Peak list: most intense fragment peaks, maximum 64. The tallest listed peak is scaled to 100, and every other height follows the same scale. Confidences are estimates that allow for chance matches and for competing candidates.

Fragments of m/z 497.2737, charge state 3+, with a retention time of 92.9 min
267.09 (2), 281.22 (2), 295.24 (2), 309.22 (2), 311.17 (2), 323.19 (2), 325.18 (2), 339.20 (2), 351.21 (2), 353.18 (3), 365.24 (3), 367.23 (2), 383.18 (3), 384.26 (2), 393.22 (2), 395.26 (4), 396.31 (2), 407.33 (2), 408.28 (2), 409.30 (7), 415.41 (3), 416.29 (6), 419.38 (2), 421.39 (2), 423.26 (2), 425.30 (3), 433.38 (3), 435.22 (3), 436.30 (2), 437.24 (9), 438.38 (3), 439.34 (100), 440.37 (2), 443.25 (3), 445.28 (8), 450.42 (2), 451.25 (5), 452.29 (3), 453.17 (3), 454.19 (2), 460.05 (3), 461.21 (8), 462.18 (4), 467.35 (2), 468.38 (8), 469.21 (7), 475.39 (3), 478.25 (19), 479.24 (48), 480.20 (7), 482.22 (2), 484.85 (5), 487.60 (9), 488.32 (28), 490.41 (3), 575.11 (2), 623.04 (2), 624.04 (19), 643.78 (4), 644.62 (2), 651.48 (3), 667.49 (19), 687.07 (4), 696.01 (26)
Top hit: VGSPFELVVSGN(deam)KR
Reliability: 0.90
Elemental formula: C66H108N18O21
Intensity explained: 45%
Cleavages seen: 6 of 13
Taxon: Homo sapiens
Order not shown by the fragments: P4-F5, L7-S10, G11-R14
Annotation:
439.34,y12-H2O+++ or b13+++
488.32,b5
696.01,y13++
667.49,y12++
624.04,y11++
437.24,y8++
475.39,y4

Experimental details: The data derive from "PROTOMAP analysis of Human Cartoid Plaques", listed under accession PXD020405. organism=Homo sapiens. Recorded for this sample: material: carotid atherosclerotic plaque tissue; clinical group: carotid atherosclerosis; method: SDS-PAGE in-gel tryptic digest, label-free LC-MS/MS; fraction: gel band 2. Digestion of the proteins employed trypsin. For these spectra the fragmentation method was CID. The fragment scans are low resolution (about ±0.5 m/z).